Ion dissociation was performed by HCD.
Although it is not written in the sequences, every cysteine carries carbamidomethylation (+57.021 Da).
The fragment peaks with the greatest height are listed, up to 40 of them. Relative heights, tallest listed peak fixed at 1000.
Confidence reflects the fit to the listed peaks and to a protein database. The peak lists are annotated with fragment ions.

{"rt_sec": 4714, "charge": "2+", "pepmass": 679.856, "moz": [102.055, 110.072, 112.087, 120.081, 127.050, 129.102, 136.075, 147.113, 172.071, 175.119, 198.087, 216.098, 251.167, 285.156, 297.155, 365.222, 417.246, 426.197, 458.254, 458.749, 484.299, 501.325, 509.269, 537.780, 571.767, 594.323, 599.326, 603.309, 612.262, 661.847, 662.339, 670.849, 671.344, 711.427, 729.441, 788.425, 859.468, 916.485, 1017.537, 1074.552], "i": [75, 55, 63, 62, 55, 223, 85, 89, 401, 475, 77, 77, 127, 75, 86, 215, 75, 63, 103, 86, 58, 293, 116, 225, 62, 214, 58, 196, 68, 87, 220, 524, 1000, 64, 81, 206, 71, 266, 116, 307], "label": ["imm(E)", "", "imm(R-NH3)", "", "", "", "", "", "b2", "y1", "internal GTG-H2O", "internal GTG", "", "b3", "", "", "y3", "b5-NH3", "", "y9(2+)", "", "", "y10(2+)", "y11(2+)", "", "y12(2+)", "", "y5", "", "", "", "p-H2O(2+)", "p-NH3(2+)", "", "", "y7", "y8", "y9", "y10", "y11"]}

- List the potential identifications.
  GNLGTGAGKGELER 0.99

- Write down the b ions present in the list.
  b2 and b3.

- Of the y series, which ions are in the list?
  y1, y3, y5, y7, y8, y9, y10, y11 and y12.

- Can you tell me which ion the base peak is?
  The peak at m/z 671.344 is assigned to p-NH3(2+), which represents the whole peptide after loss of ammonia.

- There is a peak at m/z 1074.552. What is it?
  m/z 1074.552 is assigned as y11, that is, the last 11 residues (GTGAGKGELER), charge 1+.